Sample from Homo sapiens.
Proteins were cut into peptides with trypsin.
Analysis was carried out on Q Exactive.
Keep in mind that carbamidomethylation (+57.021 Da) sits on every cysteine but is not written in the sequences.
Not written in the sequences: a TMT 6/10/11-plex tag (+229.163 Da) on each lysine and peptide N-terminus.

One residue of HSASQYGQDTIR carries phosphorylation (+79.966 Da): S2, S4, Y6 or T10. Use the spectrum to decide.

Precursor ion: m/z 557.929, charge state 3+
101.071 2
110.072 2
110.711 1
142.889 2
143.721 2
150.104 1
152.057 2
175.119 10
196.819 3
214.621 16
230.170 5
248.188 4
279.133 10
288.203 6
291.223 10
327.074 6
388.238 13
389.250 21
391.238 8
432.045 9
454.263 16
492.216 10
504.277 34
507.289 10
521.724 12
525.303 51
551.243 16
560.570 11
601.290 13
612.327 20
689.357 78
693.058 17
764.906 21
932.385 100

The modified residue is Y6: HSASQY[Phospho]GQDTIR. Modification at Y6 explains b4 at 612.327 and y7 at 932.385; modification at S4 does not. Y6 fits b3 at 525.303, b4 at 612.327 and y7 at 932.385; the alternative, S2, fails to. Agreement with y3 at 389.250, y4 at 504.277 and y6 at 689.357 is found for Y6 but not for T10.

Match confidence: 0.99
Labelled peaks: 101.071 = Q immonium, 110.072 = H immonium, 175.119 = y1, 230.170 = whole tag, 288.203 = y2, 389.250 = y3, 454.263 = b2, 492.216 = b6²⁺, 504.277 = y4, 507.289 = b3-H2O, 521.724 = y8-H2O²⁺, 525.303 = b3, 612.327 = b4, 689.357 = y6, 932.385 = y7